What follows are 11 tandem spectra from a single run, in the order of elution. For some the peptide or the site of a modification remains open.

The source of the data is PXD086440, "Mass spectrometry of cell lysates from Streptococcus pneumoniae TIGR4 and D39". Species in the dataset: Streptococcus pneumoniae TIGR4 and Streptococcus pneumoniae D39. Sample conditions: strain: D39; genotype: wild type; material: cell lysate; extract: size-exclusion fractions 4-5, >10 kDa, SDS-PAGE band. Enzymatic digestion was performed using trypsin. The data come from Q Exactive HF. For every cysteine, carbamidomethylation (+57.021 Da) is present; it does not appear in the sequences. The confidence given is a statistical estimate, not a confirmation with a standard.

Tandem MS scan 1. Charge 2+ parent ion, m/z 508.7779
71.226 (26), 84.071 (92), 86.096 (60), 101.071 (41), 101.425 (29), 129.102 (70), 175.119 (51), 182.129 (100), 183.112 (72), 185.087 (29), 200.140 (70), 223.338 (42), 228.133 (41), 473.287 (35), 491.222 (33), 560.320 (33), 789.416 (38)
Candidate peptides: {"QVQTSQAVR": "confident"}
Modifications: none
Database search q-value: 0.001
From protein: ATP-dependent helicase/nuclease subunit A (addA, Q04KF8)
Matched peaks: 101.071 [a1]; 175.119 [y1]; 200.140 [a2]; 228.133 [b2]; 473.287 [y4]; 560.320 [y5]; 789.416 [y7]

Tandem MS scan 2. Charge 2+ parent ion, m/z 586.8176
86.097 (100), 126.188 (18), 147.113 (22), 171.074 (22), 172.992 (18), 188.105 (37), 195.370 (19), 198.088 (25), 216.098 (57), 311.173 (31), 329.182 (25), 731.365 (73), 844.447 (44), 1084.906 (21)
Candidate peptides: {"NTLIGQQEAAK": "fairly confident"}
Modifications: none
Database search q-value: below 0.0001
From protein: Glycosyl hydrolase-related protein (SPD_1971, A0A0H2ZNP7)
Matched peaks: 86.097 [imm. L/I]; 147.113 [y1]; 188.105 [a2]; 198.088 [b2-H2O]; 216.098 [b2]; 311.173 [b3-H2O]; 329.182 [b3]; 731.365 [y7]; 844.447 [y8]

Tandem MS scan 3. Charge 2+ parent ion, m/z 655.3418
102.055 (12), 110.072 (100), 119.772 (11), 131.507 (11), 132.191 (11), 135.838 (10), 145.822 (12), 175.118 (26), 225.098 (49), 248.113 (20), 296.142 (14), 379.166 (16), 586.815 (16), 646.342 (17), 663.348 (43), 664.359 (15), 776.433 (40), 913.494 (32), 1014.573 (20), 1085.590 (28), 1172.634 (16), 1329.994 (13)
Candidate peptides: {"HSATHLFAQAAR": "confident"}
Modifications: none
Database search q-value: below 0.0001
From protein: Threonine--tRNA ligase (thrS, Q04JD7)
Matched peaks: 110.072 [imm. H]; 175.118 [y1]; 225.098 [b2]; 379.166 [b4-H2O]; 586.815 [y11^2+]; 646.342 [prec-H2O^2+]; 663.348 [y6]; 776.433 [y7]; 913.494 [y8]; 1085.590 [y10]; 1172.634 [y11]

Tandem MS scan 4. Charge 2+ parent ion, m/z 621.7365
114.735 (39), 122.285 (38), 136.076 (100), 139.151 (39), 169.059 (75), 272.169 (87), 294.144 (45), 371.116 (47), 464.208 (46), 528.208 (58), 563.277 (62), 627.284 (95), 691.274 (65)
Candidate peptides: {"EGDSYYSM(ox)M(ox)K": "fairly confident"}
Modifications: oxidation on M8 and oxidation on M9
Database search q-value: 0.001
From protein: Manganese ABC transporter substrate-binding lipoprotein PsaA (psaA, P0A4G2)
Matched peaks: 136.076 [imm. Y]; 169.059 [b2-H2O]; 294.144 [y2]; 371.116 [b4-H2O]; 528.208 [y4]; 627.284 [y5-CH4SO]; 691.274 [y5]

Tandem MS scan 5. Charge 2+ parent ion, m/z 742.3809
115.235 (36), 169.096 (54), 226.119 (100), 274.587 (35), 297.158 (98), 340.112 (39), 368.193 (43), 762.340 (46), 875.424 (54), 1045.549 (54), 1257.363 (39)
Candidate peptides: {"APQAAGIIHSDFEK": "fairly confident"}
Modifications: none
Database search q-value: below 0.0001
From protein: Ribosome-binding ATPase YchF (ychF, A0A0H2ZP25)
Matched peaks: 169.096 [b2]; 226.119 [int. PQ]; 297.158 [b3]; 368.193 [b4]; 762.340 [y6]; 875.424 [y7]; 1045.549 [y9]

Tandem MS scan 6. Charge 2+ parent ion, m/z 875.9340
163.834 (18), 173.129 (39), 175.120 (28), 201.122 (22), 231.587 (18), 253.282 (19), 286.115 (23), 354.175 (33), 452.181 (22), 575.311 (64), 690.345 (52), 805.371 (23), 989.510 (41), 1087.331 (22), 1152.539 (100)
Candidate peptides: {"SLNNGIYLADDADTLR": "fairly confident"}
Modifications: none
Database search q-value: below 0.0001
From protein: Tryptophan--tRNA ligase (trpS, P67595)
Matched peaks: 173.129 [a2]; 175.120 [y1]; 201.122 [b2]; 286.115 [int. NNG]; 575.311 [y5]; 690.345 [y6]; 805.371 [y7]; 1152.539 [y10]

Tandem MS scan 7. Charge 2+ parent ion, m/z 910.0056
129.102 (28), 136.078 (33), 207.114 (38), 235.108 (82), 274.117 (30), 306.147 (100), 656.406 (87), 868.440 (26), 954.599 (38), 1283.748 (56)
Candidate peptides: {"YAAMVSELGLKPAVLEK": "fairly confident"}
Modifications: none
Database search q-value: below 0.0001
From protein: Aspartokinase (SPD_0377, A0A0H2ZN74)
Matched peaks: 129.102 [y1-H2O]; 136.078 [imm. Y]; 207.114 [a2]; 235.108 [b2]; 306.147 [b3]; 656.406 [y6]; 954.599 [y9]; 1283.748 [y12]

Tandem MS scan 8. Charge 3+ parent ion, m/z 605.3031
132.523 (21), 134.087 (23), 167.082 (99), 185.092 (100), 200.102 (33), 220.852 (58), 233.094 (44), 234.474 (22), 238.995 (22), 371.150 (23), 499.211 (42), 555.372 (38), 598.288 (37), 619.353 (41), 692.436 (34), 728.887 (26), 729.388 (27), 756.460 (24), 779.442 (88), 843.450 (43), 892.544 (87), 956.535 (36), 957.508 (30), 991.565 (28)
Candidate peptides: {"EMPSDAQVISHALM(ox)LR": "fairly confident"}
Modifications: oxidation on M14
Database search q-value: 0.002
From protein: Proline--tRNA ligase (proS, Q04MI4)
Matched peaks: 233.094 [a2]; 619.353 [y5]; 728.887 [y13^2+]; 729.388 [y13^2+ isotope]; 843.450 [y7]; 956.535 [y8]

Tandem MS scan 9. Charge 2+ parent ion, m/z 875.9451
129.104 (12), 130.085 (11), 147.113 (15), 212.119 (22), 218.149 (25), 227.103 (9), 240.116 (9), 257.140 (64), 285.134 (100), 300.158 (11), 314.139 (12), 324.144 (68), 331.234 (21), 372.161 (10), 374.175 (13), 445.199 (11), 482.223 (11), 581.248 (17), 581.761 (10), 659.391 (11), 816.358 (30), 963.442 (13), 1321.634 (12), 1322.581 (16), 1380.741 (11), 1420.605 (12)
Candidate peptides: {"HFSPEFAFESAAVLAK": "fairly confident"}
Modifications: none
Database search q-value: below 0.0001
From protein: Phosphoglucomutase (pgm, A0A0H2ZN08)
Matched peaks: 129.104 [y1-H2O]; 130.085 [y1-NH3]; 147.113 [y1]; 218.149 [y2]; 227.103 [int. PE]; 257.140 [a2]; 285.134 [b2]; 331.234 [y3]; 372.161 [b3]; 482.223 [b8^2+]; 581.248 [b10-H2O^2+]; 816.358 [b7]; 963.442 [b8]

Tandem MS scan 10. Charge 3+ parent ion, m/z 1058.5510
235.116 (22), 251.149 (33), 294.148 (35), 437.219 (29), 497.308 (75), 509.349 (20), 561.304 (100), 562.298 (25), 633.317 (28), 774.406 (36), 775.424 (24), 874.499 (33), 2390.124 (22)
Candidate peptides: {"VPHLADLKPSGQYVFQDLYEVGGVPAVM(ox)K": "tentative"}
Matched peaks: 251.149 [int. HL]; 294.148 [y2]; 497.308 [y5-CH4SO]; 561.304 [y5]; 774.406 [y8]; 874.499 [b8]

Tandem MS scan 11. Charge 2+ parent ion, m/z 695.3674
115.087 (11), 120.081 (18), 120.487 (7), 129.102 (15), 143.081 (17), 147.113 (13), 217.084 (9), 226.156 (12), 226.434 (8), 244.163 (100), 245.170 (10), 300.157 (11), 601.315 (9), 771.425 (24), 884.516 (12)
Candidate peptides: {"AATDFIAEVLDPK": "fairly confident"}
Modifications: none
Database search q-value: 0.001
From protein: site-specific DNA-methyltransferase (adenine-specific) (hsdM, A0A0H2ZNQ8)
Matched peaks: 115.087 [a2]; 120.081 [imm. F]; 129.102 [y1-H2O]; 143.081 [b2]; 147.113 [y1]; 217.084 [int. TD]; 226.156 [y2-H2O]; 244.163 [y2]; 300.157 [int. AEV]; 771.425 [y7]; 884.516 [y8]